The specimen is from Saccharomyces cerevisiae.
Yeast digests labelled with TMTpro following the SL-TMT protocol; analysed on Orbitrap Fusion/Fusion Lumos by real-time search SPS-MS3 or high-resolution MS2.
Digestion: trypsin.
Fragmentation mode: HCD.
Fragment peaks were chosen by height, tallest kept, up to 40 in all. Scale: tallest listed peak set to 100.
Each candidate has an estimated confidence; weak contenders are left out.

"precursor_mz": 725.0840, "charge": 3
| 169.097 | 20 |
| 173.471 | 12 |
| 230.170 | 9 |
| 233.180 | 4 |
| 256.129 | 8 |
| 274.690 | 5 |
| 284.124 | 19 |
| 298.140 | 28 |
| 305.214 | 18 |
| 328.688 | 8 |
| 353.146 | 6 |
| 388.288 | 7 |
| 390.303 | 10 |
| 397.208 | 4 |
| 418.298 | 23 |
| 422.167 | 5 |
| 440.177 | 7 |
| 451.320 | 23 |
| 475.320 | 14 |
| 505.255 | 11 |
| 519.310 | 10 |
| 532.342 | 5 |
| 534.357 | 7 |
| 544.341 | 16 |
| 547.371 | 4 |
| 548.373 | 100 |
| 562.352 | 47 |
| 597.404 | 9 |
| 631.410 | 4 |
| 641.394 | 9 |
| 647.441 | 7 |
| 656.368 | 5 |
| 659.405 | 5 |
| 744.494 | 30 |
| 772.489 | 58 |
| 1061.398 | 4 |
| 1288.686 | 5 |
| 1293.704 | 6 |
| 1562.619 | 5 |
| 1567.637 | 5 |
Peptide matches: {"(+304.21)-LGSPIPGESSPAEVPK(+304.21)": "confident"}
PTMs: an iTRAQ 8-plex tag on the N-terminus and an iTRAQ 8-plex tag on K16; Formula: C83[13C]14H161N23[15N]2O30; Calculated mass: 2172.2252 Da; Share of listed intensity explained: 78%; Bond coverage: 8 of 15; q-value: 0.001; Source protein: UBX domain-containing protein 1 (SHP1, P34223); Location: 313-328; Protein's organism: Saccharomyces cerevisiae; Precursor neutral mass: 2172.230 Da
Identified fragments: 169.097 is internal PA, 256.129 is internal SPA, 274.690 is y(2)^2+, 284.124 is internal PGE, 298.140 is internal PAE, 305.214 is cleaved tag, 390.303 is a(1), 397.208 is internal IPGE, 418.298 is b(1), 451.320 is y(1), 475.320 is b(2), 534.357 is a(3), 544.341 is b(3)-18, 548.373 is y(2), 562.352 is b(3), 631.410 is a(4), 641.394 is b(4)-18, 647.441 is y(3), 659.405 is b(4), 744.494 is a(5), 772.489 is b(5)